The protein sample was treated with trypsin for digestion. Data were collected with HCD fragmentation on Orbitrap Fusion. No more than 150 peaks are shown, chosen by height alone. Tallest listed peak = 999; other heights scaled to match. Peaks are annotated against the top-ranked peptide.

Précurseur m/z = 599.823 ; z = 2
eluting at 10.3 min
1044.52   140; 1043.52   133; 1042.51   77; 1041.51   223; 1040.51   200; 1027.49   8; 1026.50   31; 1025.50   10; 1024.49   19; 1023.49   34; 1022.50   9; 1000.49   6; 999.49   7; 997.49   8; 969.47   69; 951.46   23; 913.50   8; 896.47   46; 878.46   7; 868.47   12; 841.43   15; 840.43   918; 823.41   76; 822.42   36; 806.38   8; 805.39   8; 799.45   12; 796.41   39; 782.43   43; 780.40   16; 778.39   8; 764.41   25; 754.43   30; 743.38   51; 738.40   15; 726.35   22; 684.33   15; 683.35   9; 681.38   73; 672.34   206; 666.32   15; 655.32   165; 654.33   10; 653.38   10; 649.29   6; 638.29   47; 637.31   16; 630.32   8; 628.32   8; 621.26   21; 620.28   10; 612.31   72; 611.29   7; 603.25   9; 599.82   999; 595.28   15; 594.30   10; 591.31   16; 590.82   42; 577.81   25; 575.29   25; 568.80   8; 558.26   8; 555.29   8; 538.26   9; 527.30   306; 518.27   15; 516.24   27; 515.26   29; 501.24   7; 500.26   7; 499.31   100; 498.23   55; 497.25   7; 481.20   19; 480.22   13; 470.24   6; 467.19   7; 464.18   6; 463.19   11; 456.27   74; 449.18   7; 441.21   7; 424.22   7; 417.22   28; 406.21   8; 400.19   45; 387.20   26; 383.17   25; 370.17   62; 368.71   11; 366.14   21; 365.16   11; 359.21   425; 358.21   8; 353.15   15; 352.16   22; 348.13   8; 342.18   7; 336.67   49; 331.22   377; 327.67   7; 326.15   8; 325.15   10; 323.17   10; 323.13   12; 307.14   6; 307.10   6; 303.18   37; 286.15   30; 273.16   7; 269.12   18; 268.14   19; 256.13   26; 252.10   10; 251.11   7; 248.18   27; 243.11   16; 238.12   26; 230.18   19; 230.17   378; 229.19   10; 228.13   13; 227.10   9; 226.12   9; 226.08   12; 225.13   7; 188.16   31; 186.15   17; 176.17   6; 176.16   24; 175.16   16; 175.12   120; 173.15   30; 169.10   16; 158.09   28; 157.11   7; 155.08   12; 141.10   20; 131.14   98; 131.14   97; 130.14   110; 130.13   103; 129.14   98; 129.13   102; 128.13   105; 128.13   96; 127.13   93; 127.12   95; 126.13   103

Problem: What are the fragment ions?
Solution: y1 (175.12); y2 (303.18); y3 (417.22); y4 (518.27); y5 (575.29); y6 (672.34); y6^2 (336.67); y7 (743.38); y8 (840.43); b1 (359.21); b2 (456.27); b3 (527.30); b5 (681.38); b6 (782.43); b7 (896.47); y1-H2O (157.11); y1-NH3 (158.09); y2-NH3 (286.15); y3-NH3 (400.19); y4-H2O (500.26); y4-NH3 (501.24); y5-NH3 (558.26); y6-H2O (654.33); y6-NH3 (655.32); y6-H2O^2 (327.67); y7-NH3 (726.35); y8-H2O (822.42); y8-NH3 (823.41); b6-H2O (764.41); b7-H2O (878.46); a1 (331.22); a3 (499.31); a5 (653.38); a6 (754.43); a7 (868.47); precursor-H2O^2 (590.82); precursor-NH3^2 (591.31); precursor^2 (599.82); int(PA-CO) (141.10); int(PG) (155.08); int(PA) (169.10); int(APG) (226.12); int(PGT-H2O) (238.12); int(NQ) (243.11); int(PGT) (256.13); int(PAPG) (323.17); int(PGTN) (370.17); int(PAPGT) (424.22); int(PGTNQ) (498.23); int(PAPGTN) (538.26); tag ion (230.17); tag reporter (126.13); tag reporter (127.12); tag reporter (127.13); tag reporter (128.13); tag reporter (128.13); tag reporter (129.13); tag reporter (129.14); tag reporter (130.13); tag reporter (130.14); tag reporter (131.14); tag reporter (131.14); y8 iso1 (841.43)

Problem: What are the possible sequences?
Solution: [TMT6plex]-EPAPGTNQR
Confidence: 99%
Other possibilities: none

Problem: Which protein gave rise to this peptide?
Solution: COP9 signalosome subunit 7A (Cops7a, G3V8Z9), residues 263 to 271.